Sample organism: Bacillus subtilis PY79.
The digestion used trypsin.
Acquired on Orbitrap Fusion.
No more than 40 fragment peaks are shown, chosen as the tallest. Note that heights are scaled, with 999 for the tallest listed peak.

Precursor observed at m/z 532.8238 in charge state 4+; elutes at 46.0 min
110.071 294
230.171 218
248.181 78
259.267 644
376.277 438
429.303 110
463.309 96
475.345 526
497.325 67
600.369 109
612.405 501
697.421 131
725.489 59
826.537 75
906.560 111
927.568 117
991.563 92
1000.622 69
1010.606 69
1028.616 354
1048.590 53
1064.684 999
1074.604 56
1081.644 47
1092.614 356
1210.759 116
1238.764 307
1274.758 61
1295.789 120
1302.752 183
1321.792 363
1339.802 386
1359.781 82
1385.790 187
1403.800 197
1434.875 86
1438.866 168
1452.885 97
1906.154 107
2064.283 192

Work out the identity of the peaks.
110.07: imm(H); 230.17: whole tag; 376.28: y1; 475.35: y2; 612.41: y3; 725.49: y4; 826.54: y5; 927.57: b4-CH4SO; 991.56: b4; 1028.62: b5-CH4SO; 1074.60: b5-H2O; 1092.61: b5; 1274.76: a7; 1302.75: b7; 1339.80: b8-CH4SO; 1385.79: b8-H2O; 1403.80: b8; 1452.89: b9-CH4SO

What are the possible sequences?
[TMT6plex]-M[Oxidation]K[TMT6plex]QETPITLHVK[TMT6plex], confident

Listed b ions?
b4, b5, b7 and b8.

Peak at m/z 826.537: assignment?
Identity of m/z 826.537: y5 - the last 5 residues (TLHVK), charge 1+.

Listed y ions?
y1, y2, y3, y4 and y5.

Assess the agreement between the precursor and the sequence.
That is an error of -1.6 ppm, since the calculated m/z is 532.8246.